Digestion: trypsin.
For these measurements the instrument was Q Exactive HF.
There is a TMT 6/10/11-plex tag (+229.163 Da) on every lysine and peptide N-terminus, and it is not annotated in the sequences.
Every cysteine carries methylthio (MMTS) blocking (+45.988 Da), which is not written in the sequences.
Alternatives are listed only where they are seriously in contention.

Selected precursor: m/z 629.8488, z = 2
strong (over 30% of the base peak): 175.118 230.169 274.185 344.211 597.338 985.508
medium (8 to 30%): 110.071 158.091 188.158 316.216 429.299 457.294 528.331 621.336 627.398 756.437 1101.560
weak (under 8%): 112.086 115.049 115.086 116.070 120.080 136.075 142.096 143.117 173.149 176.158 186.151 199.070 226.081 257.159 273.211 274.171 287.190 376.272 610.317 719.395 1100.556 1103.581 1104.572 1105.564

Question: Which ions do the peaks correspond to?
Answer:
175.118 → y1
274.185 → y2
344.211 → b1
457.294 → b2
528.331 → b3
627.398 → b4
756.437 → b5
985.508 → b7
158.091 → y1-NH3
257.159 → y2-NH3
316.216 → a1
429.299 → a2
621.336 → precursor-NH3²⁺
112.086 → Imm-R-NH3
230.169 → intact tag

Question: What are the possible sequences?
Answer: NIAVENDVR
Match probability: 99%

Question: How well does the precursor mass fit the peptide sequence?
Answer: The m/z calculates to 629.8513, so the error is -3.9 ppm.

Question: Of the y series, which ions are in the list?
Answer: y1 and y2.

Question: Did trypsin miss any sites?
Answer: Zero missed sites.

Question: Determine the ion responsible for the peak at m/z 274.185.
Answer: The peak at m/z 274.185 is assigned to y2, which represents the last 2 residues (VR), charge 1+.